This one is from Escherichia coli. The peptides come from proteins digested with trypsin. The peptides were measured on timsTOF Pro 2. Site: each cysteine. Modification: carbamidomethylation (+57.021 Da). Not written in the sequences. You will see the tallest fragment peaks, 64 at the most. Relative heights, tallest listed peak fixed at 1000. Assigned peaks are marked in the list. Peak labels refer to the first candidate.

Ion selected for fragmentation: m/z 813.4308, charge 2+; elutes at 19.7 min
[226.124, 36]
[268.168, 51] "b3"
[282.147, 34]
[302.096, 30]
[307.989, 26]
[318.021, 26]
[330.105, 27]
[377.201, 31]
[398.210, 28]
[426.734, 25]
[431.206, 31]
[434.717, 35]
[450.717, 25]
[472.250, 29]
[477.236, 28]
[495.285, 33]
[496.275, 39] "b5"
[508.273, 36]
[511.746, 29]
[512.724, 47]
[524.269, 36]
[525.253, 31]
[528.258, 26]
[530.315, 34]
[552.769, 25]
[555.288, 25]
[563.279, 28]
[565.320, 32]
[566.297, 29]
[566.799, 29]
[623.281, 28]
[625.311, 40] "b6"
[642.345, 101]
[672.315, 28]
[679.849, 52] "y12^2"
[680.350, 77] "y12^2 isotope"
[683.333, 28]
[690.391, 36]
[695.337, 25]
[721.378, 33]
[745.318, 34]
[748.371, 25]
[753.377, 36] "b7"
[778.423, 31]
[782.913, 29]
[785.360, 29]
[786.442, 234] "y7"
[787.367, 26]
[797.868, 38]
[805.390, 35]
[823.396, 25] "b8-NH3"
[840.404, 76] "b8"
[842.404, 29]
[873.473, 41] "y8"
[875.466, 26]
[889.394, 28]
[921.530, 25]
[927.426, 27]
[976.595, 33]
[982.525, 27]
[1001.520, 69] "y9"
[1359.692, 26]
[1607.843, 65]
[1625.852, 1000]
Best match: APVLDEQSPVQVTSR (probable)
PTMs: none
Chemical formula: C69H116N20O25
Calculated monoisotopic mass: 1624.8420 Da
Cleavages seen: 5 of 14
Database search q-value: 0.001
From protein: Ferredoxin-type protein NapH (napH, P33934)
Location: 244-258
Organism: Escherichia coli
Neutral mass: 1624.847 Da
Order not shown by the fragments: A1-V3, L4-D5, P9-R15